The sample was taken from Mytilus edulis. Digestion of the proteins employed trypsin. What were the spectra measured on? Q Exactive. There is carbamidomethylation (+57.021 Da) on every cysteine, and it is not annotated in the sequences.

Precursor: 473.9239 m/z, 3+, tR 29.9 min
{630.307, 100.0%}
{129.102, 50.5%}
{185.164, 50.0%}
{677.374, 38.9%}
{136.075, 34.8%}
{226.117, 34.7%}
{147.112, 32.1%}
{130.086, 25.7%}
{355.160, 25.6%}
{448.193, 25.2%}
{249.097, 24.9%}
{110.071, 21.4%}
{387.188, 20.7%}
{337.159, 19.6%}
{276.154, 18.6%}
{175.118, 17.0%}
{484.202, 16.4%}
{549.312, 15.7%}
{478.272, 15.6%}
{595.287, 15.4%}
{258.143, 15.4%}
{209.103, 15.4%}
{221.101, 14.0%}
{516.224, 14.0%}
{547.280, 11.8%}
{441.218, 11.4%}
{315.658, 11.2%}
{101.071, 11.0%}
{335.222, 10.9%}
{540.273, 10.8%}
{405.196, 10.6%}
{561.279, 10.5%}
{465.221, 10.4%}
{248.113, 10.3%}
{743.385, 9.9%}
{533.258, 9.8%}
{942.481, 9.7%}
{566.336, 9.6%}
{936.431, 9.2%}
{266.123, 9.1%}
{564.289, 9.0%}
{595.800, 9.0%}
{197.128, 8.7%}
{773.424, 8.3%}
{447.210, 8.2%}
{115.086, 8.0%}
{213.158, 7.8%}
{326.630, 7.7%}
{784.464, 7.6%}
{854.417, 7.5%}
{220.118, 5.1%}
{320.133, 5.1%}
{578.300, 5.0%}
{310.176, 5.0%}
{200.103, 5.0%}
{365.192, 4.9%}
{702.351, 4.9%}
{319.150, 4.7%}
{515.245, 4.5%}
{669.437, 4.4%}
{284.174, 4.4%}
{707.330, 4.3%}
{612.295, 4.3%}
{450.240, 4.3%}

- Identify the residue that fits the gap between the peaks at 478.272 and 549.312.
  Gap 71.040: alanine (A), residue mass 71.037.

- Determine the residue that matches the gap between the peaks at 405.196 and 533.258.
  The residue mass of glutamine (Q) is 128.059, which matches the gap of 128.062.

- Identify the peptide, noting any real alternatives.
  #1 LVQHAQIPQEEK (99%)

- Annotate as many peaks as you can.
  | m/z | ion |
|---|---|
| 101.071 | Imm-Q |
| 110.071 | Imm-H |
| 129.102 | y1-H2O |
| 130.086 | y1-NH3 |
| 147.112 | y1 |
| 185.164 | a2 |
| 200.103 | int. AQ |
| 209.103 | int. HA |
| 213.158 | b2 |
| 226.117 | int. PQ |
| 258.143 | y2-H2O |
| 266.123 | int. QH |
| 276.154 | y2 |
| 315.658 | y5^2 |
| 337.159 | int. QHA |
| 355.160 | int. PQE |
| 365.192 | int. VQH |
| 387.188 | y3-H2O |
| 405.196 | y3 |
| 465.221 | int. QHAQ |
| 478.272 | b4 |
| 484.202 | int. PQEE |
| 515.245 | y4-H2O |
| 516.224 | y4-NH3 |
| 533.258 | y4 |
| 540.273 | y9^2 |
| 549.312 | b5 |
| 564.289 | b10-NH3^2 |
| 595.800 | y10-NH3^2 |
| 612.295 | y5-H2O |
| 630.307 | y5 |
| 677.374 | b6 |
| 743.385 | y6 |
| 773.424 | b7-NH3 |
| 854.417 | y7-NH3 |
| 942.481 | y8 |

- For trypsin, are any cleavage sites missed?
  No missed sites.

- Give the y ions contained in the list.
  y1, y2, y3, y4, y5, y6, y8 and y9.